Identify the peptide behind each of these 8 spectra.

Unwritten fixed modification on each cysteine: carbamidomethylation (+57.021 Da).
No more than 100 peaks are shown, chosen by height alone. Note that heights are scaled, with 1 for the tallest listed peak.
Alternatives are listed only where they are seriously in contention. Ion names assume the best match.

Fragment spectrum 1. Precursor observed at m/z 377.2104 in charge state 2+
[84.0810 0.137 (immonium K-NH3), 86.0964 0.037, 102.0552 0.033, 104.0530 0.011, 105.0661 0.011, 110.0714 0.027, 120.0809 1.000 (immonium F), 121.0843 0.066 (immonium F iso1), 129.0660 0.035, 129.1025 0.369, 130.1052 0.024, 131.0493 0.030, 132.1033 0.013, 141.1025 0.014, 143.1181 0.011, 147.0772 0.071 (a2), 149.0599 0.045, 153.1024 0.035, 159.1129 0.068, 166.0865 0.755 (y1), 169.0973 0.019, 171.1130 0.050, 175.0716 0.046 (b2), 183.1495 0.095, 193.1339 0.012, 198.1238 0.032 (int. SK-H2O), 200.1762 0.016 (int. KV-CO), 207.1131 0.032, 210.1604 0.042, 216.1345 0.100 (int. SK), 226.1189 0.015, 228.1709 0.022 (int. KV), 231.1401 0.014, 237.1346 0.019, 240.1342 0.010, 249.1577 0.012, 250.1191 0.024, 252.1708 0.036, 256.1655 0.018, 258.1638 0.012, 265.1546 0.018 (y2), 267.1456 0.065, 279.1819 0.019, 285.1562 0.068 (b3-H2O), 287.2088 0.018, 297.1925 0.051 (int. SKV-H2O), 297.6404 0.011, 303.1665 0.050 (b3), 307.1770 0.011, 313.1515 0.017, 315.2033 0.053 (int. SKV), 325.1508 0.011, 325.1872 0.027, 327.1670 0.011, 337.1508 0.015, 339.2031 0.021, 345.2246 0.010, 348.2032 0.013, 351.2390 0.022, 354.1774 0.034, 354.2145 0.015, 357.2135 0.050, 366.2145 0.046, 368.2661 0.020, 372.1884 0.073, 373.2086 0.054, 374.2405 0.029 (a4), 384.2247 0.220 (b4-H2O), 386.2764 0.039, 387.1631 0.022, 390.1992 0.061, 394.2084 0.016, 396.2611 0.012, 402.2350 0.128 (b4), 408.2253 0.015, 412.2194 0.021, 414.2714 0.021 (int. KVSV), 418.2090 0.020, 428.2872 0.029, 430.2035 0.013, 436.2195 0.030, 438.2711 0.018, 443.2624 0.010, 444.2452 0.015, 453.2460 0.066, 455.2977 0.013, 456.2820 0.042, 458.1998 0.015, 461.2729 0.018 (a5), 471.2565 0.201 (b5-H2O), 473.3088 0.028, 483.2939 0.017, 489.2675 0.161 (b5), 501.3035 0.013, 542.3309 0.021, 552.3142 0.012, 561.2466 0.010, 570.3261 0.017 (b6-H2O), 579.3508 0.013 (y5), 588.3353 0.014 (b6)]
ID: SSKVSVF
Probability correct: 85%
PTMs: none; Species: Caenorhabditis elegans; Observed mass: 752.406 Da

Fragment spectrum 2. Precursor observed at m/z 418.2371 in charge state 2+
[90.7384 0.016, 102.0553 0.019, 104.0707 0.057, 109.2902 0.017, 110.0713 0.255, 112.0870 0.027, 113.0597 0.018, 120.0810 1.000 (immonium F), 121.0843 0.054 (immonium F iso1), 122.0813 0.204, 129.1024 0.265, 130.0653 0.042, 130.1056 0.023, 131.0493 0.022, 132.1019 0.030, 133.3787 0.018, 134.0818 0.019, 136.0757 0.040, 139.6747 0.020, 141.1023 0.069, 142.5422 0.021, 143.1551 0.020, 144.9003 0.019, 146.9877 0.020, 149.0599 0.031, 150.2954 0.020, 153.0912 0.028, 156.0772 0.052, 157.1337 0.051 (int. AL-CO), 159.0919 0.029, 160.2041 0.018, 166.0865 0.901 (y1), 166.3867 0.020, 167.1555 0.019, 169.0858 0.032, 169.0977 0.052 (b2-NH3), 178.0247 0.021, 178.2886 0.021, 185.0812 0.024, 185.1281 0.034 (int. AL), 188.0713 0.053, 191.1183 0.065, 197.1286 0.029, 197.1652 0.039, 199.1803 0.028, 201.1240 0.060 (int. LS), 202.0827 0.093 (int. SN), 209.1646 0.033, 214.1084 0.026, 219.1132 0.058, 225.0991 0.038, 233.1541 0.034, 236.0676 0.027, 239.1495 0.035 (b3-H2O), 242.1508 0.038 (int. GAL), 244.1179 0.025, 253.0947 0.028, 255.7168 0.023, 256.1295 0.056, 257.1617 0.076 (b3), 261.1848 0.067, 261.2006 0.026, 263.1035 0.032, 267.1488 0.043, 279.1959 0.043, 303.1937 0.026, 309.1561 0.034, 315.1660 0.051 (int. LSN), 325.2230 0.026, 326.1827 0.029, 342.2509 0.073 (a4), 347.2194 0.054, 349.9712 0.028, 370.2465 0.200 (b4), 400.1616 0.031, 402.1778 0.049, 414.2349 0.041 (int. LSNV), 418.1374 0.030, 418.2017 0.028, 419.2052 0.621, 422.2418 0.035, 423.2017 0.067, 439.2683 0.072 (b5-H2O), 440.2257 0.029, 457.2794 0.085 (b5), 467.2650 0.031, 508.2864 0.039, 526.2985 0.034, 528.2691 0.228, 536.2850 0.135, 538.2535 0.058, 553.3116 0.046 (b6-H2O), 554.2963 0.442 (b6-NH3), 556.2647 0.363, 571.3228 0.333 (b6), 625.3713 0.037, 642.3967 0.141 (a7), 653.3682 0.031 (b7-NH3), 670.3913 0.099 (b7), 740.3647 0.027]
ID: KGALSNVF
Probability correct: 85%
PTMs: none; Observed mass: 834.460 Da

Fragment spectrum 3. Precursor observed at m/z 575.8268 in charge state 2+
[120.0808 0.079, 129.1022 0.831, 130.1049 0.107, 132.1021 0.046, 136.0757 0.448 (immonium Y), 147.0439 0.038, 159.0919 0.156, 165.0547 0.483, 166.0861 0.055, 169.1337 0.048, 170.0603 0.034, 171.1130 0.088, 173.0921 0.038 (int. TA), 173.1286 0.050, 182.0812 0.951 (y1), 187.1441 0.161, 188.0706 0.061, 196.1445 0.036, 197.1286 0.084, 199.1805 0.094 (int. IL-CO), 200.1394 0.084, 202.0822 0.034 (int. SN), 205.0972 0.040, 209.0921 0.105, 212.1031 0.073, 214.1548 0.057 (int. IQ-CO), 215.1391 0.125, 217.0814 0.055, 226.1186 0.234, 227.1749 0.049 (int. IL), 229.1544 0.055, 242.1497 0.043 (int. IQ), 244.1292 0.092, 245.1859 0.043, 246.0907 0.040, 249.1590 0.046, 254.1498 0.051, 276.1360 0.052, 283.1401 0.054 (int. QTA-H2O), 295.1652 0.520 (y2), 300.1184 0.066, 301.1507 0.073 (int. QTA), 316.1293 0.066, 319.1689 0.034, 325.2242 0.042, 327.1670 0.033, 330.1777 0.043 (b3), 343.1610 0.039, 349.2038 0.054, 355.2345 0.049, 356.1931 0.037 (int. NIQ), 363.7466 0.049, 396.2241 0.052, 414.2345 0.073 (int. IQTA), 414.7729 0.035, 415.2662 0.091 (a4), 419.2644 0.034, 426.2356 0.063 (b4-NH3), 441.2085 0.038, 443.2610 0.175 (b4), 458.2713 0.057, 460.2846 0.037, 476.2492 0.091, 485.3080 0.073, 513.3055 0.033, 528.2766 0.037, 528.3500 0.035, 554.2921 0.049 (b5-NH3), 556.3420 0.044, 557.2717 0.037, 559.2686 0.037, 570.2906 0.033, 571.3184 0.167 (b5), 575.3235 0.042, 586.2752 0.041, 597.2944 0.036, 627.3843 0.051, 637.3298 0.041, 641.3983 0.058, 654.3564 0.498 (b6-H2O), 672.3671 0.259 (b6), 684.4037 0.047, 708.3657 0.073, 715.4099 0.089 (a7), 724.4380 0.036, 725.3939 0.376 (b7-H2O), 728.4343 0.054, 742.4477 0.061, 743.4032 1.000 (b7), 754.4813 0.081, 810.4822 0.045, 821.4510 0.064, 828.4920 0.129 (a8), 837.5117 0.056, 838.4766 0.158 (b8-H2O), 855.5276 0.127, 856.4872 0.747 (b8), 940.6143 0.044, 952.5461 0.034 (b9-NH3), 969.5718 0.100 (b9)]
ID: KSNIQTAILY
Probability correct: 99%
PTMs: none; Species: Caenorhabditis elegans; Observed mass: 1149.639 Da

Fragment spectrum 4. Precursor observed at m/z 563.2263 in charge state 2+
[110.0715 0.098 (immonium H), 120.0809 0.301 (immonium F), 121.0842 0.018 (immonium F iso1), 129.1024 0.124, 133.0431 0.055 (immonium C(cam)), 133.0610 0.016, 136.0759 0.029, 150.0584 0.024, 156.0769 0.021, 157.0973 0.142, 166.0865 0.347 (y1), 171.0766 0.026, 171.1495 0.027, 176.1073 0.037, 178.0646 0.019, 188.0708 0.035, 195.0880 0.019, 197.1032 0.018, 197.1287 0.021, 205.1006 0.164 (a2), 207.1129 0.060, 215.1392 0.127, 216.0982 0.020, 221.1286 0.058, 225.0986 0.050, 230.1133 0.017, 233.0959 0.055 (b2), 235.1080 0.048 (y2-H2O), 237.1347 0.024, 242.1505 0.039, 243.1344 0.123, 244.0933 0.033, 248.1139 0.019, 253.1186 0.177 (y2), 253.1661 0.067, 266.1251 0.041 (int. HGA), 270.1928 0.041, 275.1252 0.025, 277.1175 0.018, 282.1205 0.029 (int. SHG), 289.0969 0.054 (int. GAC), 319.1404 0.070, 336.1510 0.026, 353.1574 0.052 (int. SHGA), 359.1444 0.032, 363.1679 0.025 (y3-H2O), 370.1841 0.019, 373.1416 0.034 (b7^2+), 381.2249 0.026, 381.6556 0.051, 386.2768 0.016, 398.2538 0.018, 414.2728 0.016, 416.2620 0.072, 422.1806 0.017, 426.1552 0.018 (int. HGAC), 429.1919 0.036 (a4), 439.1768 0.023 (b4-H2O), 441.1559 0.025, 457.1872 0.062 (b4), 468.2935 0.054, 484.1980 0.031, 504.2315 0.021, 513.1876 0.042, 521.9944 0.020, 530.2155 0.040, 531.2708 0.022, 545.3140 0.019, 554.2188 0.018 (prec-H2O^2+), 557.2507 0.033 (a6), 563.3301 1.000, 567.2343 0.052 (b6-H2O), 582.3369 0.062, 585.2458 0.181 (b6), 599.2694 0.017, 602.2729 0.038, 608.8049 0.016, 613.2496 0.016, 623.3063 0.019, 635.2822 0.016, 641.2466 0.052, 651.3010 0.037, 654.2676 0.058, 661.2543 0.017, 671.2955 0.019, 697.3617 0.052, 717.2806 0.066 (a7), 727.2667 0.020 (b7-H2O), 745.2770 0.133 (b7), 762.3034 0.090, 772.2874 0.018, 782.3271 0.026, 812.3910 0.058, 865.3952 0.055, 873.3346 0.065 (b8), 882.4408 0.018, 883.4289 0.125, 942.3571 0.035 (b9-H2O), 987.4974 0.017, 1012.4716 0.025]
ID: TMSHGACQSF
Probability correct: 98%
PTMs: only the fixed ones; Species: Caenorhabditis elegans; Observed mass: 1124.438 Da

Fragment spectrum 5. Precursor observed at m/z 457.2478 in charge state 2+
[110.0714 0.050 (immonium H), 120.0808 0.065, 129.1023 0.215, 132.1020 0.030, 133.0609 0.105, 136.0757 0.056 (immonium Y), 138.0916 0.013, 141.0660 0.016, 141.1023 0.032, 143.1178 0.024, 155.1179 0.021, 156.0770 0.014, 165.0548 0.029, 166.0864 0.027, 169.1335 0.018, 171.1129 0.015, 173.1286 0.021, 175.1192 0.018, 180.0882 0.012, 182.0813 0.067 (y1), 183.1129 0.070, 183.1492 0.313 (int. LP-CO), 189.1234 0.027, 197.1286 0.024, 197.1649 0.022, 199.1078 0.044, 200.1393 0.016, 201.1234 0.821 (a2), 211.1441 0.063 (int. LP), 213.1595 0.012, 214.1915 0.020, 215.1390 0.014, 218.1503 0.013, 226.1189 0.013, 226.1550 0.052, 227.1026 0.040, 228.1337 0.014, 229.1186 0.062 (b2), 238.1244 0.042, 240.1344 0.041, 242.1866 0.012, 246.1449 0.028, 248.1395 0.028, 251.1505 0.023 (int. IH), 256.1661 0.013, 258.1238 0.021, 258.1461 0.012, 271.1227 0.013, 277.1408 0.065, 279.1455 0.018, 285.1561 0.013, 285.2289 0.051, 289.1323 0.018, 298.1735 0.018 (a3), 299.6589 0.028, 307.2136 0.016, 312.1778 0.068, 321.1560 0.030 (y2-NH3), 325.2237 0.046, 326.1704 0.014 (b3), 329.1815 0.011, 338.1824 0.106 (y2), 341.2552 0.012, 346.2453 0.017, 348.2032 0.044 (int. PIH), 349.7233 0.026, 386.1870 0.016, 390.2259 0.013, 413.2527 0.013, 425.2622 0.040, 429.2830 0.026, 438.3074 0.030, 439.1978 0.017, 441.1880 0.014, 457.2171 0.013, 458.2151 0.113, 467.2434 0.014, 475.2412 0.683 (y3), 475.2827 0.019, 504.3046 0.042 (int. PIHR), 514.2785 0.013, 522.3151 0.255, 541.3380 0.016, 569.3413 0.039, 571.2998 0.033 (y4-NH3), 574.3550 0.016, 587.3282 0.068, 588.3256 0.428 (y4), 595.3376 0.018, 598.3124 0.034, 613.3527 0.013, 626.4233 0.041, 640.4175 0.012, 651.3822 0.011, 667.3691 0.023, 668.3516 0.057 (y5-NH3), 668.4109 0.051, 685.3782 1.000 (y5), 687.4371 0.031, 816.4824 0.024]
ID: DLPIHRY
Probability correct: 90%
PTMs: none; Species: Caenorhabditis elegans; Observed mass: 912.481 Da

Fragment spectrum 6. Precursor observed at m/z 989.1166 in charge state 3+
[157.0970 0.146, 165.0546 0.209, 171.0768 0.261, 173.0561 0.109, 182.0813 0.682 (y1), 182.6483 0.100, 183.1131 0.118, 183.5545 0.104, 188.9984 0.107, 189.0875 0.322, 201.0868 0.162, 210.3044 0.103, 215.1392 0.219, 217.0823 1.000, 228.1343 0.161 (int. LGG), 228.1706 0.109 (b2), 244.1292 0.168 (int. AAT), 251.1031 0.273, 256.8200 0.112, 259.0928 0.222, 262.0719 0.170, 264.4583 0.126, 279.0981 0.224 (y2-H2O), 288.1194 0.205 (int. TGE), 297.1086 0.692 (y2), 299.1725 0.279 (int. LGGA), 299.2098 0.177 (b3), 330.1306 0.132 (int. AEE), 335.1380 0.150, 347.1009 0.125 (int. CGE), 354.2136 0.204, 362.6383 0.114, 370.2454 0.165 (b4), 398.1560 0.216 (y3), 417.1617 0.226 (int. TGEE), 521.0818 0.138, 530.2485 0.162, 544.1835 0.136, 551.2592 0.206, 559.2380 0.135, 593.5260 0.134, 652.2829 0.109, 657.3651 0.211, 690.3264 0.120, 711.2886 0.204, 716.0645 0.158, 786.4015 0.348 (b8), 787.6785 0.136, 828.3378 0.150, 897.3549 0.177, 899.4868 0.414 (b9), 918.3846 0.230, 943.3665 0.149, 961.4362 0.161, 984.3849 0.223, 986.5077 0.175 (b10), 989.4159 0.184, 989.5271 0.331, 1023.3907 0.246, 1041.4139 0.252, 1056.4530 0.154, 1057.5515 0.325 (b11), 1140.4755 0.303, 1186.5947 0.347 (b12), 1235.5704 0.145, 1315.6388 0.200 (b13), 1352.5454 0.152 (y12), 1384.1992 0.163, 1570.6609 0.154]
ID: VKAATGEEISAEELGGADLHCGESGVTDY
Probability correct: 99%
PTMs: only the fixed ones; Species: Caenorhabditis elegans; Observed mass: 2964.328 Da

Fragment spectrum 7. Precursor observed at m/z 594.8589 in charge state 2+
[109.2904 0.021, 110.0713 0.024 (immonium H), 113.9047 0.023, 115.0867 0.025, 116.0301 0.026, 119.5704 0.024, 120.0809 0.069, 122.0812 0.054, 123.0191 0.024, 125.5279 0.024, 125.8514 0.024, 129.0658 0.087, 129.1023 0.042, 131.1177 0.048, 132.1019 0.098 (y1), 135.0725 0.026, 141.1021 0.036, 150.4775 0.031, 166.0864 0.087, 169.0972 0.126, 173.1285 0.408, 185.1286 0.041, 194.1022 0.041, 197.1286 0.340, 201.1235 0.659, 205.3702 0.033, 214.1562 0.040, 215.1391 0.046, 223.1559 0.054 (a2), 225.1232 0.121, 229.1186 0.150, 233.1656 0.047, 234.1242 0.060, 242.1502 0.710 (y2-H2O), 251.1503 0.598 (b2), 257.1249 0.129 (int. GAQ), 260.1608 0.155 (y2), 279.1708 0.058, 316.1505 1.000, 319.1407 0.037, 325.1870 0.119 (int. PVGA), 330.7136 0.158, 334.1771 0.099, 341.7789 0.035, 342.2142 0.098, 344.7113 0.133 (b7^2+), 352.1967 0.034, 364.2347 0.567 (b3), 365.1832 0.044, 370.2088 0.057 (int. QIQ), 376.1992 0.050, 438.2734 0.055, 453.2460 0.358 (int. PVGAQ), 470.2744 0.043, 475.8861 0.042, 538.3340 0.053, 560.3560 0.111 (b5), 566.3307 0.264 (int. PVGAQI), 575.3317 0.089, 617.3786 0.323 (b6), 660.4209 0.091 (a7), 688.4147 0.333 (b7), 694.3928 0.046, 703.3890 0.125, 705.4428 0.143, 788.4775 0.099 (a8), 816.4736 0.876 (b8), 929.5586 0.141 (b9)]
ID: IHLPVGAQIQL
Probability correct: 99%
PTMs: none; Species: Caenorhabditis elegans; Observed mass: 1187.703 Da

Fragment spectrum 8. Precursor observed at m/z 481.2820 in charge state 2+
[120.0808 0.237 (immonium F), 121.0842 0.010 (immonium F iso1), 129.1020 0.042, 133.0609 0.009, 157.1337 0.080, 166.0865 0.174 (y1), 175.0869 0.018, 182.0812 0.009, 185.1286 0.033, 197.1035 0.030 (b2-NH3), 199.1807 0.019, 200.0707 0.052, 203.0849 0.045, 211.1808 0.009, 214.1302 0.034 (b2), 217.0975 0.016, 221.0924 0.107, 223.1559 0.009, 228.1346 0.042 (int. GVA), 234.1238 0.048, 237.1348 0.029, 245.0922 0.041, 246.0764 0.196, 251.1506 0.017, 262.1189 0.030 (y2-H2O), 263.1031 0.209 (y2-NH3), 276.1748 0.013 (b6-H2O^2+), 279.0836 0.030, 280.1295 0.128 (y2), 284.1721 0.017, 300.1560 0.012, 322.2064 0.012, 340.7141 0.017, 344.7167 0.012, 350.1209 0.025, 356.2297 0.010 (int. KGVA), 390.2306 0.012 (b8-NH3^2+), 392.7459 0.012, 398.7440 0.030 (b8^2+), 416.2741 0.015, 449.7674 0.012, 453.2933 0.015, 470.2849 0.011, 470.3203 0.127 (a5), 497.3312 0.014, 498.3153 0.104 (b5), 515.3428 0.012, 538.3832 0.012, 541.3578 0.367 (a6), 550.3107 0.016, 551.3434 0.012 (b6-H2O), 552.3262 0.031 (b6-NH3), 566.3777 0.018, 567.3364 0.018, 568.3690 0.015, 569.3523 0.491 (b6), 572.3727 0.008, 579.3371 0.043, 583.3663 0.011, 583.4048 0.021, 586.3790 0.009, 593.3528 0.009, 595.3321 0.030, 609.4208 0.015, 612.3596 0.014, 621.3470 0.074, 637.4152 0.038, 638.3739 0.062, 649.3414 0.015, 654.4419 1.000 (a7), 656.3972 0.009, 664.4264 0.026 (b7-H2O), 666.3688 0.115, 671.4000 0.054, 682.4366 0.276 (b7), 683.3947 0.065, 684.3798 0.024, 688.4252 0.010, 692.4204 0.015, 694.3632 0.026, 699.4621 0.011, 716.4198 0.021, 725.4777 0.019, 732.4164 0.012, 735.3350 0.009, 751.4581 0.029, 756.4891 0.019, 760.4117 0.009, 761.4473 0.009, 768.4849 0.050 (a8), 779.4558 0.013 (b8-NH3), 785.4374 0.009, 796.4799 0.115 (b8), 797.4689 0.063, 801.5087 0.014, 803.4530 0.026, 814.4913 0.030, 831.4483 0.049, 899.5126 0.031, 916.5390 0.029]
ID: GRKGVAINF
Probability correct: 90%
PTMs: none; Observed mass: 960.549 Da

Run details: The biological material was derived from Caenorhabditis elegans. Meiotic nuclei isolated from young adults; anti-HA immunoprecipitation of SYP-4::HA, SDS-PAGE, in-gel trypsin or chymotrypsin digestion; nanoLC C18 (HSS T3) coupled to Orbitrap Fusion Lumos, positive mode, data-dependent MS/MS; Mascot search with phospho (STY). Proteins were subjected to digestion with chymotrypsin.